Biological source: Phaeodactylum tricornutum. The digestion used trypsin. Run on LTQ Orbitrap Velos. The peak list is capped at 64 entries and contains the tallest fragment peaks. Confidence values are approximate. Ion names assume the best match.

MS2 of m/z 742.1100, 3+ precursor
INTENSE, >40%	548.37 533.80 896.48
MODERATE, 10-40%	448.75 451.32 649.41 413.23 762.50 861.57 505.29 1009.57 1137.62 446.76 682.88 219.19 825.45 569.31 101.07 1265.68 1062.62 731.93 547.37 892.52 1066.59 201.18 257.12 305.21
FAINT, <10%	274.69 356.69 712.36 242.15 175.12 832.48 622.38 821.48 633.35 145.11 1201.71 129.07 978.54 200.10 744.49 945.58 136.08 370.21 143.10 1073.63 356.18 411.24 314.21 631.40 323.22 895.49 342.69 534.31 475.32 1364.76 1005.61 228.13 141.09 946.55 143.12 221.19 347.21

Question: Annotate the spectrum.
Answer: 451.32 y1 +K(itraq8) | 548.37 y2 +P | 274.69 y2(2+) | 649.41 y3 +T | 978.54 y6 +SQN | 475.32 b2 +(itraq8)-GI | 622.38 b3 +F | 821.48 b5 +AQ | 892.52 b6 +A | 1005.61 b7 +L | 1062.62 b8 +G | 631.40 y3-18 | 242.15 int. ALG | 370.21 int. QALG | 101.07 immonium Q

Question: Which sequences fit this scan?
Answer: (itraq8)-GIFAQALGLASQNTPK(itraq8) (strong)